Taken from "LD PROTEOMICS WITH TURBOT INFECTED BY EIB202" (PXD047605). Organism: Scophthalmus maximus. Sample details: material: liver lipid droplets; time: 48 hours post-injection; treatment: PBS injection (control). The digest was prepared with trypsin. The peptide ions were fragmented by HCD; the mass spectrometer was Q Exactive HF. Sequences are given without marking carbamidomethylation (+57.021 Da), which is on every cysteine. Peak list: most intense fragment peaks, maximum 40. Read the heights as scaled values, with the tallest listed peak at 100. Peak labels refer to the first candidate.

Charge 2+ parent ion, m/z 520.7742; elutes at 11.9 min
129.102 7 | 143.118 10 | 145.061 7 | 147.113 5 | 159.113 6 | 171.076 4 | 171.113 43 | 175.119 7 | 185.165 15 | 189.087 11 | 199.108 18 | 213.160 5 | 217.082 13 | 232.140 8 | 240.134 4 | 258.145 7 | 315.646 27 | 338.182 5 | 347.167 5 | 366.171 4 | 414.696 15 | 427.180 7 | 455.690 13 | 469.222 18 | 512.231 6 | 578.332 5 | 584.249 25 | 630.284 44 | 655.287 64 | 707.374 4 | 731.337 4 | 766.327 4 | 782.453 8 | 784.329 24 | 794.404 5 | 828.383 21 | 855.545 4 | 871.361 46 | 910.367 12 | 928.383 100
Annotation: y1 at 175.119; a2 at 185.165; b2 at 213.160; y2 at 232.140; y6^2 at 315.646; y3 at 347.167; y7^2 at 366.171; y8^2 at 414.696; y6 at 630.284; y7 at 731.337; y8 at 828.383
Putative peptide: LVPTPADN(deam)GR
Chance of being right: 98%
Also possible: none close
Modified residues: deamidation on N8 | Elemental formula: C44H73N13O16 | Monoisotopic mass: 1039.5298 Da | Mass error: +3.9 ppm | Bonds covered: 6 of 9 | Neutral mass: 1039.534 Da